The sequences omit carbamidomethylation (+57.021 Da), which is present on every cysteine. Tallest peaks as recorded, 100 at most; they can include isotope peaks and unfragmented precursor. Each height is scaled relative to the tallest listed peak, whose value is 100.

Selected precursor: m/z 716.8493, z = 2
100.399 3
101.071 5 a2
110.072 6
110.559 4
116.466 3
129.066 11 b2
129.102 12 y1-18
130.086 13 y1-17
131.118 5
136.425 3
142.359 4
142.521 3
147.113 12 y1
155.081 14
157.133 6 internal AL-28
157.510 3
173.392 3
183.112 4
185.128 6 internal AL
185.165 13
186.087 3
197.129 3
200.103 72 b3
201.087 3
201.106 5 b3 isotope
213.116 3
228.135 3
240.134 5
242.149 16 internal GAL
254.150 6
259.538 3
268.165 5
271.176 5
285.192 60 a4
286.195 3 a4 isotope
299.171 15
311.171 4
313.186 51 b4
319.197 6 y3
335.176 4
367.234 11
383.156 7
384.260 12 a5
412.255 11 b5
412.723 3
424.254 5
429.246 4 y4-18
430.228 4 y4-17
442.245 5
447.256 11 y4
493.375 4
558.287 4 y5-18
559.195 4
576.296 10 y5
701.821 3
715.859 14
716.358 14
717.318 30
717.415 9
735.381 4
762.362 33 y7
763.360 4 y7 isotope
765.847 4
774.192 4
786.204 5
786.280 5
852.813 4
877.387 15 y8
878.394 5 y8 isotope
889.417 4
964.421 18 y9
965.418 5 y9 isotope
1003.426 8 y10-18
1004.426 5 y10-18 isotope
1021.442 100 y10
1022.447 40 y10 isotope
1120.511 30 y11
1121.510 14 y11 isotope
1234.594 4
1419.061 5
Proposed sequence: AGALVGSDGEEQTAK
Confidence in the match: almost certain
Mods: none | Bonds covered: 11 of 14 | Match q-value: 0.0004 | Neutral mass: 1431.684 Da

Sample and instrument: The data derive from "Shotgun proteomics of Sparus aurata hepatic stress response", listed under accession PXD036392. Material from Sparus aurata was analysed. Experimental condition: material: liver; trial: net handling; time: 45 days. Protease used: trypsin. Data acquired on Q Exactive.